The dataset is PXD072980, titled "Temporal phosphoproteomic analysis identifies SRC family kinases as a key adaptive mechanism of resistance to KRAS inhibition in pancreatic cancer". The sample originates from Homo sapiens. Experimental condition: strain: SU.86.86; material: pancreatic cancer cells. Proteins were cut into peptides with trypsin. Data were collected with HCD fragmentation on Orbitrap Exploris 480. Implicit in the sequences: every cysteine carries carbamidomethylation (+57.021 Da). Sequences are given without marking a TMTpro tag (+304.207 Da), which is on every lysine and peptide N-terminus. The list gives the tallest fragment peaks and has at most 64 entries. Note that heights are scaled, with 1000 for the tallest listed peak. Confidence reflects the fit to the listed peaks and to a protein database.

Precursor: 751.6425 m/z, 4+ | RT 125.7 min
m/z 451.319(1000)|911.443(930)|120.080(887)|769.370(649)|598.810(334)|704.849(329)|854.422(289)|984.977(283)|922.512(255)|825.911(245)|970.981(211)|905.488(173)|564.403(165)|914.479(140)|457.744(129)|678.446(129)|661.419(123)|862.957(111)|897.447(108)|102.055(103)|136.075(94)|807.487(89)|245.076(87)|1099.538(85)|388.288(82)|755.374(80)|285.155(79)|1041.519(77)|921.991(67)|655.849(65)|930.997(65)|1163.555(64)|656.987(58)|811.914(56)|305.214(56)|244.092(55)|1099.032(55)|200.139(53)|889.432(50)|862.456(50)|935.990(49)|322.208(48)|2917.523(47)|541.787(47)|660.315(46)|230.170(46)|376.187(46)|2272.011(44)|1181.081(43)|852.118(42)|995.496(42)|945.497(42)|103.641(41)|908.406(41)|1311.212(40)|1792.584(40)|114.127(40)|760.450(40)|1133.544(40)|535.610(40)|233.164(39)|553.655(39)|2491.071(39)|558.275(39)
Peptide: Y(ph)LPRPANPDEIGNFIDENLK
Certainty: 99%
Other possibilities: -
Formula: C120[13C]14H210N29[15N]4O42P | Monoisotopic mass: 3002.5400 Da | Explained intensity: 79% | Source protein: Cadherin-1 (CDH1, P12830) | Protein positions: 797-816 | Order taken from the database: Y1-R4, P5-A6, P8-D9
Identified fragments: [(451.319, "y1"), (564.403, "y2"), (678.446, "y3"), (807.487, "y4"), (922.512, "y5"), (914.479, "b4"), (457.744, "b4^2"), (541.787, "b6^2"), (598.810, "b7^2"), (704.849, "b9^2"), (769.370, "b10^2"), (825.911, "b11^2"), (854.422, "b12^2"), (911.443, "b13^2"), (984.977, "b14^2"), (1041.519, "b15^2"), (1099.032, "b16^2"), (1163.555, "b17^2"), (661.419, "y3-NH3"), (905.488, "y5-NH3"), (897.447, "b4-NH3"), (244.092, "int. EN"), (245.076, "int. DE"), (285.155, "int. IGN"), (376.187, "int. FID"), (102.055, "imm. E"), (120.080, "imm. F"), (136.075, "imm. Y"), (305.214, "cleaved tag"), (1099.538, "b16^2+i")]